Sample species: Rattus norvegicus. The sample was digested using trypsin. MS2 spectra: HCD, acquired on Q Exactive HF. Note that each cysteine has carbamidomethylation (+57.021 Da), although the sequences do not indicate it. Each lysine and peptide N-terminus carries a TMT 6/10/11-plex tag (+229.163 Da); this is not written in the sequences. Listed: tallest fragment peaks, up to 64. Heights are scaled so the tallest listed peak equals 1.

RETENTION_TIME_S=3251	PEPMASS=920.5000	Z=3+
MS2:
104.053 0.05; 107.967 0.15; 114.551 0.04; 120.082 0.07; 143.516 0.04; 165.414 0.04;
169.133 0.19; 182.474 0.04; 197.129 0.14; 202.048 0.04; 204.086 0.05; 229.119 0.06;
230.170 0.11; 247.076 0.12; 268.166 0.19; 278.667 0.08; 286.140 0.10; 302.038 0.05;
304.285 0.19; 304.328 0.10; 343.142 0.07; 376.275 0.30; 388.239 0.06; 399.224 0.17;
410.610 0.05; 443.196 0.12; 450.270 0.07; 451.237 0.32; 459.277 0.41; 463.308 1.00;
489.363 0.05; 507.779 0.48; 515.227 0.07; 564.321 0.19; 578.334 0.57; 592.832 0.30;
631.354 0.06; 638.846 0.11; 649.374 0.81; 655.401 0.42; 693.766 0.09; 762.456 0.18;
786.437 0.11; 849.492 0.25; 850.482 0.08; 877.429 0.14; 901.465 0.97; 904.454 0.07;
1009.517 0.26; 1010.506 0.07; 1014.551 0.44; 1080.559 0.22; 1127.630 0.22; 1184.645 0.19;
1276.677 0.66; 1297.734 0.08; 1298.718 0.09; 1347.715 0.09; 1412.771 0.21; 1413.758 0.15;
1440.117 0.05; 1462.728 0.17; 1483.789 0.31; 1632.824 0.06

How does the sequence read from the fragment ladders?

Given a precursor m/z of 920.5000 and a charge of 3+, the neutral mass equals 2758.478 Da.

The y ladder begins at 19.018 (water plus a proton) and is read from the C-terminus:
y1 376.275: +357.257 = K(+229.16)
y2 463.308: +87.033 = S
y3 578.334: +115.026 = a mass that would fit D
y4 649.374: +71.040 = A
y5 762.456: +113.082 = L/I
y6 849.492: +87.036 = S
y7 1009.517: +160.025 = C(+57.02)
y8 1080.559: +71.042 = A
y10 1276.677: +196.118 = maybe P + V; order not shown
y11 1347.715: +71.038 = A
y12 1462.728: +115.013 = D
y14 1632.824: +170.096 = maybe A + V, or G + L/I; order not shown
Gap between the last y ion and the whole peptide (MH+): 1126.66 = an unassigned stretch

Take a proton (1.007) as the start and read the b series from the N-terminus:
b2 388.239: +387.232 = maybe A + S, or G + T, after taking off the terminal +229.16; order not shown
b3 459.277: +71.038 = A
b5 655.401: +196.124 = maybe P + V; order not shown
b6 786.437: +131.036 = M
b7 901.465: +115.028 = D
b8 1014.551: +113.086 = L/I
b9 1127.630: +113.079 = L/I
b10 1184.645: +57.015 = G
b11 1297.734: +113.089 = L/I
b12 1412.771: +115.037 = D
b13 1483.789: +71.018 = A

Reading, N- to C-terminus: [387.232]A[196.124]MDLLGLDA[196.118]ACSLA[115.026]SK (unresolved stretches are given as masses). L = Leu or Ile.

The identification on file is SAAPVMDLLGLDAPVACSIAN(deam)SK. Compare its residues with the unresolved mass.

Gap 387.232 -> (tmt)-SA (387.232)
Gap 196.124 -> PV (196.121)
Gap 196.118 -> PV (196.121)
Gap 115.026 -> N(deam) (115.027)
Peptide mass: 2758.465 Da (calculated).

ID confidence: 0.99
Marked peaks: 104.053 [imm M]; 169.133 [int. PV-CO]; 197.129 [int. PV]; 229.119 [int. DL]; 230.170 [tag ion]; 247.076 [int. MD]; 268.166 [int. APV]; 286.140 [int. GLD]; 376.275 [y1]; 388.239 [b2]; 399.224 [int. DLLG]; 443.196 [int. PVMD]; 459.277 [b3]; 463.308 [y2]; 515.227 [int. PVACS]; 578.334 [y3]; 631.354 [y4-H2O]; 638.846 [y10 2+]; 649.374 [y4]; 655.401 [b5]; 762.456 [y5]; 786.437 [b6]; 849.492 [y6]; 901.465 [b7]; 1009.517 [y7]; 1014.551 [b8]; 1080.559 [y8]; 1127.630 [b9]; 1184.645 [b10]; 1276.677 [y10]; 1297.734 [b11]; 1347.715 [y11]; 1412.771 [b12]; 1462.728 [y12]; 1483.789 [b13]; 1632.824 [y14]